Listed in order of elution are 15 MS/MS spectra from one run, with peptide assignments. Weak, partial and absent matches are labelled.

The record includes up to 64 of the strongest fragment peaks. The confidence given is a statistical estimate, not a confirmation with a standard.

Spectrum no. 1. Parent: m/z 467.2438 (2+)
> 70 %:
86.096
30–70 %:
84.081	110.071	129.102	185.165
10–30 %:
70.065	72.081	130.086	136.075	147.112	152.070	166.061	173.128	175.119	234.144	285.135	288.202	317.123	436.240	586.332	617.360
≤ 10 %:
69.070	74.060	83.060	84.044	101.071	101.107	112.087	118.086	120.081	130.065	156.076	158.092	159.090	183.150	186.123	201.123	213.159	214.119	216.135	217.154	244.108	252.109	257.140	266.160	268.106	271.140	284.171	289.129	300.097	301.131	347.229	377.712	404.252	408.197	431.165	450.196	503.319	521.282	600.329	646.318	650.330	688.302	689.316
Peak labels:
- y(1) +K, 147.112
- y(2) +S, 234.144
- y(3) +L, 347.229
- y(4) +G, 404.252
- y(5) +V, 503.319
- y(6) +N, 617.360
- b(2) +YH[Oxidation], 317.123
- b(3) +N, 431.165
- y(1)-18, 129.102
- y(1)-17, 130.086
- y(2)-18, 216.135
- y(6)-17, 600.329
- a(2), 289.129
- LS-28 internal, 173.128
- NV-28 internal, 186.123
- LS internal, 201.123
- NV internal, 214.119
- NVG internal, 271.140
- Imm-V, 72.081
- Imm-K-17, 84.081
- Imm-L/I, 86.096
- Imm-K, 101.107
- Imm-H, 110.071
- Imm-Y, 136.075
Proposed sequence: YH[Oxidation]NVGLSK (0.65); alternatively other (0.35)

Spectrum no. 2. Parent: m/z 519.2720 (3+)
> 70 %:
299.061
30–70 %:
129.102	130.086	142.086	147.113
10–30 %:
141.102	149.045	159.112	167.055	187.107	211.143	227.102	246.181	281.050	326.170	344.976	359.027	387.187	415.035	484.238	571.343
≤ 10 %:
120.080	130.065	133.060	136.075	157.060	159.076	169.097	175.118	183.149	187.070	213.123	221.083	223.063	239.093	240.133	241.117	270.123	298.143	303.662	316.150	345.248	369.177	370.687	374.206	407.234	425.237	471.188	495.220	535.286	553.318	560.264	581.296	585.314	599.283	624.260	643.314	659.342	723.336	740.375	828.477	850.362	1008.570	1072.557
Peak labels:
- y(1) +K, 147.113
- y(2) +V, 246.181
- y(3) +V, 345.248
- y(5) +PE, 571.343
- y(7) +EK, 828.477
- y(9) +PM[Oxidation], 1072.557
- y(10)(2+) +P, 585.314
- b(2) +K[Carboxymethyl]E, 316.150
- b(3) +A, 387.187
- b(4) +P, 484.238
- b(5) +P, 581.296
- y(1)-18, 129.102
- y(1)-17, 130.086
- y(9)-64, 1008.570
- y(10)-64(2+), 553.318
- b(2)-18, 298.143
- b(3)-18, 369.177
- a(1), 159.112
- PEV internal, 326.170
- PEVV internal, 425.237
- PPM[Oxidation]E internal, 471.188
- PPM[Oxidation]EK internal, 599.283
Proposed sequence: K[Carboxymethyl]EAPPM[Oxidation]EKPEVVK (0.75); alternatively other (0.25)

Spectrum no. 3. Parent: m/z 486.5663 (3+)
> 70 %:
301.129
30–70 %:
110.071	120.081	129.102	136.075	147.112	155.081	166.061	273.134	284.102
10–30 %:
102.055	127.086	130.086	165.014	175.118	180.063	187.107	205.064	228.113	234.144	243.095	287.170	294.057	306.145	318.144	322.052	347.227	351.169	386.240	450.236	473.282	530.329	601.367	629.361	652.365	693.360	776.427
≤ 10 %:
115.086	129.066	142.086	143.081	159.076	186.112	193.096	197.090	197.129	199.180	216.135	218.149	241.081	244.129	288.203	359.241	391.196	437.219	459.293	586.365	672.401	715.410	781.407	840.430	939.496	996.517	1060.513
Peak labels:
- y(1) +K, 147.112
- y(3) +GM[Oxidation], 351.169
- y(4) +V, 450.236
- y(6) +GK[Carboxymethyl], 693.360
- y(7) +F, 840.430
- y(9) +GY, 1060.513
- b(2) +YH, 301.129
- y(1)-18, 129.102
- y(1)-17, 130.086
- y(3)-64, 287.170
- y(4)-64, 386.240
- y(6)-64, 629.361
- y(7)-64, 776.427
- y(8)-64, 939.496
- y(9)-64, 996.517
- a(2), 273.134
- PGY internal, 318.144
- FGK[Carboxymethyl] internal, 391.196
- Imm-H, 110.071
- Imm-F, 120.081
- Imm-Y, 136.075
Proposed sequence: YHPGYFGK[Carboxymethyl]VGM[Oxidation]K (0.75); alternatively other (0.25)

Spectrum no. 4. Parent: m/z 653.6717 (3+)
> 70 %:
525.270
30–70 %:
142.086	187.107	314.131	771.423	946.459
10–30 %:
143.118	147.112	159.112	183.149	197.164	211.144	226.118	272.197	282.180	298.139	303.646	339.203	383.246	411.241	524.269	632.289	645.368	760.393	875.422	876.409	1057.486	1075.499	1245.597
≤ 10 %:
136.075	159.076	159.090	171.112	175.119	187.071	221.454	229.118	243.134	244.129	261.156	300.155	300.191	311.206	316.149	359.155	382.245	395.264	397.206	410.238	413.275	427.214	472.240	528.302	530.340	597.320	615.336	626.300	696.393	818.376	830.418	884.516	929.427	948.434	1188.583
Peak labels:
- y(1) +K, 147.112
- y(2) +N, 261.156
- y(4) +RL, 530.340
- y(5) +D, 645.368
- y(6) +D, 760.393
- y(7) +D, 875.422
- y(8) +A, 946.459
- y(9) +E, 1075.499
- y(10) +I, 1188.583
- y(11) +G, 1245.597
- y(15)(2+), 830.418
- b(2) +K[Carboxymethyl]I, 300.191
- b(3) +L, 413.275
- b(4) +D, 528.302
- b(5) +S, 615.336
- b(7) +VG, 771.423
- b(8) +I, 884.516
- y(2)-17, 244.129
- y(8)-17, 929.427
- y(9)-18, 1057.486
- b(2)-18, 282.180
- b(2)-17(2+), 142.086
- b(3)-18, 395.264
- b(5)-18, 597.320
- b(6)-18, 696.393
- a(1), 159.112
- a(2), 272.197
- GI-28 internal, 143.118
- AD-28 internal, 159.076
- GI internal, 171.112
- AD internal, 187.071
- SV internal, 187.107
- LD internal, 229.118
- IE internal, 243.134
- LDS-18 internal, 298.139
- GIE internal, 300.155
- LDS internal, 316.149
- DSVG internal, 359.155
Proposed sequence: K[Carboxymethyl]ILDSVGIEADDDRLNK (0.75); alternatively other (0.25)

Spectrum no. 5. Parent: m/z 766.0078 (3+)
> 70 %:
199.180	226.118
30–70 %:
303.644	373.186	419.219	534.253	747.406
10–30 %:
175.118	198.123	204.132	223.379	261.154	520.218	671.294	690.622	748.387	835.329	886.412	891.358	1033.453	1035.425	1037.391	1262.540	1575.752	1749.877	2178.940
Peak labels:
- y(2) +GK, 204.132
- y(3) +G, 261.154
- y(5) +GT, 419.219
- y(6) +N[Deamidated], 534.253
- y(9) +TNH, 886.412
- y(10) +F, 1033.453
- y(13) +GGD, 1262.540
- y(19)(2+), 1035.425
- y(19)(3+), 690.622
- a(2), 199.180
- PQ-28 internal, 198.123
- PQ internal, 226.118
- PQF internal, 373.186
- PQFM[Oxidation] internal, 520.218
Proposed sequence: IIPQFM[Oxidation]C[Carbamidomethyl]QGGDFTNHN[Deamidated]GTGGK (0.85); alternatively other (0.15)
Modified residues: oxidation on M6, carbamidomethylation on C7 and deamidation on N16; Monoisotopic mass: 2295.0049 Da; Cleavages seen: 8 of 20; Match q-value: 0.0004

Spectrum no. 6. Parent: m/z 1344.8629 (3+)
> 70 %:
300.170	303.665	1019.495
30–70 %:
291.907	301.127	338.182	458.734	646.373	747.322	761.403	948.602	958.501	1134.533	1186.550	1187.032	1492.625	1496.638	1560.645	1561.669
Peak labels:
- y(6), 646.373
- y(7) +D, 761.403
- y(9) +EE, 1019.495
- y(10) +D, 1134.533
- y(14), 1492.625
- b(2) +LW, 300.170
Proposed sequence: LWGDDDEEEDEEEEDNKTEETGPGM[Oxidation]DEEDSELVAK as its M+3 isotope (0.35); alternatively LWGDDDEEEDEEEEDN[Deamidated]KTEETGPGM[Oxidation]DEEDSELVAK as its M+2 isotope (0.15); alternatively LWGDDDEEEDEEEEDNKTEETGP[Oxidation]GMDEEDSELVAK as its M+3 isotope (0.10); alternatively other (0.40)

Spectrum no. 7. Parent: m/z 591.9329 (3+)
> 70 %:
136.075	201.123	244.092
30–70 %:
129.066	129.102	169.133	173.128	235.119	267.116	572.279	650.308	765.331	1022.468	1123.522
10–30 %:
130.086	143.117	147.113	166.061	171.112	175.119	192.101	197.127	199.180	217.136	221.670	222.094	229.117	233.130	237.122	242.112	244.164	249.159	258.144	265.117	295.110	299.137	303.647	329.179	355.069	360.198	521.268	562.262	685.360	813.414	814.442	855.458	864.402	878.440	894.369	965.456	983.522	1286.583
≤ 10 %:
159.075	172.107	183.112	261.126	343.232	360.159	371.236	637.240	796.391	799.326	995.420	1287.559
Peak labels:
- y(1) +K, 147.113
- y(4) +C[Carbamidomethyl]WR[Deamidated], 650.308
- y(5) +D, 765.331
- y(6) +V, 864.402
- y(7) +T, 965.456
- y(8) +G, 1022.468
- y(9) +T, 1123.522
- y(9)(2+), 562.262
- y(10) +Y, 1286.583
- b(2) +GA, 129.066
- b(3) +D, 244.092
- y(1)-18, 129.102
- y(1)-17, 130.086
- GTV internal, 258.144
- DIM internal, 360.159
- Imm-Y, 136.075
Proposed sequence: GADIMYTGTVDC[Carbamidomethyl]WR[Deamidated]K (0.75); alternatively other (0.25)

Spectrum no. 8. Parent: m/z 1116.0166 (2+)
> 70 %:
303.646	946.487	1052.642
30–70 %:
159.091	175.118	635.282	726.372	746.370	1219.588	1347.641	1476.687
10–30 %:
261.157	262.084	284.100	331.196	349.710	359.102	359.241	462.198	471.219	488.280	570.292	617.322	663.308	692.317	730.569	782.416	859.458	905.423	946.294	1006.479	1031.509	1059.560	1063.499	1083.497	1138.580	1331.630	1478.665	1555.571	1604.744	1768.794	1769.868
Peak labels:
- y(1) +R, 175.118
- y(3) +LA, 359.241
- y(4) +E, 488.280
- y(5) +E, 617.322
- y(6) +E, 746.370
- y(7) +L, 859.458
- y(8) +S, 946.487
- y(9) +I, 1059.560
- y(10) +C[Carbamidomethyl], 1219.588
- y(11) +Q, 1347.641
- y(12) +E, 1476.687
- y(13) +Q, 1604.744
- b(4), 462.198
Proposed sequence: LSNM[Oxidation]YQEQC[Carbamidomethyl]ISLEEELAR as its M+2 isotope (0.99)
Modified residues: oxidation on M4 and carbamidomethylation on C9; Monoisotopic mass: 2228.0089 Da; Cleavages seen: 13 of 17; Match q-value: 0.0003

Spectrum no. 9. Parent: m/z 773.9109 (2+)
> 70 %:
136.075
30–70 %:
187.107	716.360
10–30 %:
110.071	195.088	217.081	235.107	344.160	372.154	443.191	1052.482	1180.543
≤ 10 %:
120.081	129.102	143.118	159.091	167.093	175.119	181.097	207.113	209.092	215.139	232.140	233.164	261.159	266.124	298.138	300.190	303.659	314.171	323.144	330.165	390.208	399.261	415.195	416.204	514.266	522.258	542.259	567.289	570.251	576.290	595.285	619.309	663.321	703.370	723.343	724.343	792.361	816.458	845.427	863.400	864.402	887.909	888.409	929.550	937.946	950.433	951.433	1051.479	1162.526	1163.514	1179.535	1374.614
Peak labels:
- y(4), 522.258
- y(5) +P, 619.309
- y(6) +P, 716.360
- b(2) +LK[Carboxymethyl], 300.190
- b(3) +V, 399.261
- y(1)-18, 129.102
- Imm-F, 120.081
- Imm-Y, 136.075
Proposed sequence: LK[Carboxymethyl]VFDGIPPPYDK (0.40); alternatively other (0.60)

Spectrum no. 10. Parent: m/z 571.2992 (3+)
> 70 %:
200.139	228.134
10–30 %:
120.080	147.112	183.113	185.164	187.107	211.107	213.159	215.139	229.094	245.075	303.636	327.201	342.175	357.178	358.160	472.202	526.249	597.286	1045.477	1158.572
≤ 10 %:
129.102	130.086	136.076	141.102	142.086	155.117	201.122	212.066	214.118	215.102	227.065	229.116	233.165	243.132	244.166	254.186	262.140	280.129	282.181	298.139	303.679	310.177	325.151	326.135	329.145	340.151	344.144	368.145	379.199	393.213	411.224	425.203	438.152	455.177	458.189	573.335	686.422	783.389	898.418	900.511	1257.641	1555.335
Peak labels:
- y(1) +K, 147.112
- y(2) +D, 262.140
- y(3) +Y, 425.203
- y(4) +T, 526.249
- y(5) +A, 597.286
- y(6) +K[Carboxymethyl], 783.389
- y(7) +D, 898.418
- y(8) +F, 1045.477
- y(9) +L, 1158.572
- y(10) +V, 1257.641
- b(2) +LN, 228.134
- b(3) +N, 342.175
- y(1)-18, 129.102
- y(1)-17, 130.086
- b(2)-17, 211.107
- b(3)-17, 325.151
- a(2), 200.139
- LV-28 internal, 185.164
- LV internal, 213.159
- NN internal, 229.094
- NLV internal, 327.201
- Imm-F, 120.080
- Imm-Y, 136.076
Proposed sequence: LNNLVLFDK[Carboxymethyl]ATYDK (0.75); alternatively other (0.25)

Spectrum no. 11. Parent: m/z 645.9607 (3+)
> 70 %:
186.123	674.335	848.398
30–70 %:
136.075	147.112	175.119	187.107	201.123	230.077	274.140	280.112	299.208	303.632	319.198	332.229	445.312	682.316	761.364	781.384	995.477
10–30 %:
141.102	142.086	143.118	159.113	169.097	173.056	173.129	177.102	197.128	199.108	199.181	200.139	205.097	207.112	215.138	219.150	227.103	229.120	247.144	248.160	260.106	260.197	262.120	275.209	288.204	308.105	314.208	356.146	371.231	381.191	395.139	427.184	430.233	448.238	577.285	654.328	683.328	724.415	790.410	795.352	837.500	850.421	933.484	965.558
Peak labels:
- y(1) +K, 147.112
- y(2) +T, 248.160
- y(3) +A, 319.198
- y(4) +E, 448.238
- y(5) +E, 577.285
- y(6) +P, 674.335
- y(7) +S, 761.364
- y(7)(2+), 381.191
- y(8) +S, 848.398
- y(9) +F, 995.477
- b(2) +SK[Carboxymethyl], 274.140
- b(6), 682.316
- b(7) +V, 781.384
- y(4)-18, 430.233
- a(6), 654.328
- GFG internal, 262.120
- PEE internal, 356.146
- C[Carbamidomethyl]FS internal, 395.139
- PEEA internal, 427.184
Proposed sequence: SK[Carboxymethyl]GFGFVC[Carbamidomethyl]FSSPEEATK (0.70); alternatively other (0.30)

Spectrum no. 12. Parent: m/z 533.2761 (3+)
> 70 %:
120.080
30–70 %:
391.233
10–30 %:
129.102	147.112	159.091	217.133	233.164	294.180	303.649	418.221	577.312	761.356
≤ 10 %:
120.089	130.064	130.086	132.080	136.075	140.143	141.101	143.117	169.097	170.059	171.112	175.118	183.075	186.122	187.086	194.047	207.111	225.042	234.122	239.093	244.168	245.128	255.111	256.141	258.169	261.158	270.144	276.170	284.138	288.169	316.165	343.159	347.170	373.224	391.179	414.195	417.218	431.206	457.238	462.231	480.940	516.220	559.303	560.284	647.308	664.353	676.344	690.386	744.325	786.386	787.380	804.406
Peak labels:
- y(1) +K, 147.112
- y(2) +F, 294.180
- y(3) +P, 391.233
- y(4) +W, 577.312
- b(3) +FK[Carbamidomethyl]E, 462.231
- b(5) +AN, 647.308
- b(6) +N, 761.356
- y(1)-18, 129.102
- y(1)-17, 130.086
- y(2)-18, 276.170
- y(3)-18, 373.224
- y(4)-18, 559.303
- y(4)-17, 560.284
- b(2)-17, 316.165
- b(6)-17, 744.325
- PF-28 internal, 217.133
- FL-28 internal, 233.164
- PF internal, 245.128
- FL internal, 261.158
- WP internal, 284.138
- WPF internal, 431.206
- Imm-F, 120.080
- Imm-W, 159.091
Proposed sequence: FK[Carbamidomethyl]EANNFLWPFK (0.55); alternatively [Carbamidomethyl]-FKEANNFLWPFK (0.15); alternatively other (0.30)

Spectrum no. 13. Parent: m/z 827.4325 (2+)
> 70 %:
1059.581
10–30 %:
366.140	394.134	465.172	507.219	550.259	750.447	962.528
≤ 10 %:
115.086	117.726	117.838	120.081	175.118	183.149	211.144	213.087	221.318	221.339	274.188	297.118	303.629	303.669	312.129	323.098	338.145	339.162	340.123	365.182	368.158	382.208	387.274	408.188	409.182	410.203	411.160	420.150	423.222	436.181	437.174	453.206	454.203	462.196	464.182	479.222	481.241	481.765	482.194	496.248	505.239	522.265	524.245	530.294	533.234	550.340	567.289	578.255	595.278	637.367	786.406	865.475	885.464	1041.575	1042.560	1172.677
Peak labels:
- y(1) +R, 175.118
- y(2) +V, 274.188
- y(3) +I, 387.274
- y(4) +Y, 550.340
- y(5) +S, 637.367
- y(6) +L, 750.447
- y(7) +D, 865.475
- y(8) +P, 962.528
- y(8)(2+), 481.765
- y(9) +P, 1059.581
- y(9)(2+), 530.294
- y(10) +L, 1172.677
- b(5), 411.160
- b(6) +A, 482.194
- b(7) +L, 595.278
- y(9)-18, 1041.575
- y(9)-17, 1042.560
- b(5)-17, 394.134
- b(6)-18, 464.182
- b(6)-17, 465.172
- b(7)-17, 578.255
- a(2), 115.086
- a(6), 454.203
- a(7), 567.289
- LP-28 internal, 183.149
- LP internal, 211.144
- PD internal, 213.087
- AN[Ammonia-loss]NG internal, 340.123
- LPPD internal, 423.222
Proposed sequence: AAN[Ammonia-loss]NGALPPDLSYIVR (0.35); alternatively AANN[Ammonia-loss]GALPPDLSYIVR (0.35); alternatively other (0.30)

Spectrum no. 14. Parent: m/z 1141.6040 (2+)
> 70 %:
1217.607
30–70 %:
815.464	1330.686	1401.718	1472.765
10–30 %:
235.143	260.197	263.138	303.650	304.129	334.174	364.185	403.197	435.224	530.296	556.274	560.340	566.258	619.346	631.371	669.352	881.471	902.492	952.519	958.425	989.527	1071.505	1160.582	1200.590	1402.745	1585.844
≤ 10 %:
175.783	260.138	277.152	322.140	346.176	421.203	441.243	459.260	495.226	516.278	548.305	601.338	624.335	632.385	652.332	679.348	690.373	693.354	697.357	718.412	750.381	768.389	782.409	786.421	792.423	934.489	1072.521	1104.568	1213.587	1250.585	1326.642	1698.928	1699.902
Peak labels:
- y(2) +IK, 260.197
- y(4) +K[Carbamidomethyl]D, 560.340
- y(5) +A, 631.371
- y(6) +S, 718.412
- y(7) +P, 815.464
- y(8) +S, 902.492
- y(9) +S, 989.527
- y(11) +GN, 1160.582
- y(12) +G, 1217.607
- y(13) +L, 1330.686
- y(14) +A, 1401.718
- y(15) +A, 1472.765
- y(16) +L, 1585.844
- y(17) +L, 1698.928
- b(2) +YV, 263.138
- b(3) +A, 334.174
- b(4) +S, 421.203
- b(6) +YL, 697.357
- b(8) +LA, 881.471
- b(9) +A, 952.519
- y(12)-17, 1200.590
- b(4)-18, 403.197
- b(5)-18, 566.258
- b(6)-18, 679.348
- b(7)-18, 792.423
- b(9)-18, 934.489
- a(2), 235.143
- YL internal, 277.152
- ASY-18 internal, 304.129
- ASY internal, 322.140
- SYL-18 internal, 346.176
- SYL internal, 364.185
- ASYL internal, 435.224
- PSAK[Carbamidomethyl] internal, 441.243
- PSAK[Carbamidomethyl]D internal, 556.274
- PSAK[Carbamidomethyl]DI internal, 669.352
Proposed sequence: YVASYLLAALGGNSSPSAK[Carbamidomethyl]DIK (0.75); alternatively other (0.25)

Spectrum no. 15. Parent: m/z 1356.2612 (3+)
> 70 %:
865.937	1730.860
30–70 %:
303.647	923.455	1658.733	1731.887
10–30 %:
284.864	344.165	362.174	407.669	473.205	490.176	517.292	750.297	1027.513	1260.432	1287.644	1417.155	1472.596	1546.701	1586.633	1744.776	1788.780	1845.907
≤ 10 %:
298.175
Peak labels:
- y(4), 517.292
- y(14), 1730.860
- y(14)(2+), 865.937
- y(15) +D, 1845.907
- y(15)(2+), 923.455
- y(27)(2+), 1658.733
- y(29)(2+) +GD, 1744.776
- b(3) +M[Oxidation]LT, 362.174
- b(7), 750.297
- b(3)-64, 298.175
- b(3)-18, 344.165
- b(4)-18, 473.205
Proposed sequence: M[Oxidation]LTESGDPEEEEEEEEELVDPLTTVREQC[Carbamidomethyl]EQLEK as its M+1 isotope (0.60); alternatively other (0.40)

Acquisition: Species in the dataset: Caenorhabditis elegans and Homo sapiens. Enzyme: trypsin. Fragment spectra were generated by HCD and measured on Q Exactive HF.